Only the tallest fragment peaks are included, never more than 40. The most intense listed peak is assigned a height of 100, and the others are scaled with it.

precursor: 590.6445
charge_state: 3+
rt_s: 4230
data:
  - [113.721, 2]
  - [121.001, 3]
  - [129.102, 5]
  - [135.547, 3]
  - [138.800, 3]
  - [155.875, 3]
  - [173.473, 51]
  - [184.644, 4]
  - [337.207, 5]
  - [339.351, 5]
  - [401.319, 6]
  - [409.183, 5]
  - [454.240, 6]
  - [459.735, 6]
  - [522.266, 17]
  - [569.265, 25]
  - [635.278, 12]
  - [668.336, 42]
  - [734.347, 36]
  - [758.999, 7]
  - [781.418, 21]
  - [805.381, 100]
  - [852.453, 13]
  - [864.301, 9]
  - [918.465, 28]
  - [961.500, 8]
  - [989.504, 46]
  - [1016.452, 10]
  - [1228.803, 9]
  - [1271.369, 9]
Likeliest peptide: ERADYVALAIVDGHLQ, 99%
Modifications: none | Chemical formula: C78H124N22O25 | Monoisotopic mass: 1768.9108 Da | Precursor mass error: +0.5 ppm | Backbone bonds with an ion: 8 of 15 | Taxon: Homo sapiens | Order not shown by the fragments: E1-Y5, G13-Q16
Fragment ions:
int VDGH: 409.183
y(4): 454.240
b(8)++: 459.735
y(5): 569.265
b(5): 635.278
y(6): 668.336
b(6): 734.347
y(7): 781.418
b(7): 805.381
y(8): 852.453
b(8): 918.465
b(9): 989.504

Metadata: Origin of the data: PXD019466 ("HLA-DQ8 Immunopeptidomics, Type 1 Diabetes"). The sample originates from Homo sapiens. Cells lysed, HLA-DQ purified with anti-DQ antibody (SPV-L3), peptides eluted with acetic acid, RP-HPLC fractionated, concatenated fractions analysed by nanoLC on Orbitrap Fusion, data-dependent acquisition. Recorded for this sample: material: B lymphoblastoid cells (EBV-transformed), HLA-DQ8 immunopurified peptides; extract: anti-HLA-DQ immunoaffinity, acid elution. These are peptides measured without any protease digest. Spectrometer: Orbitrap Fusion.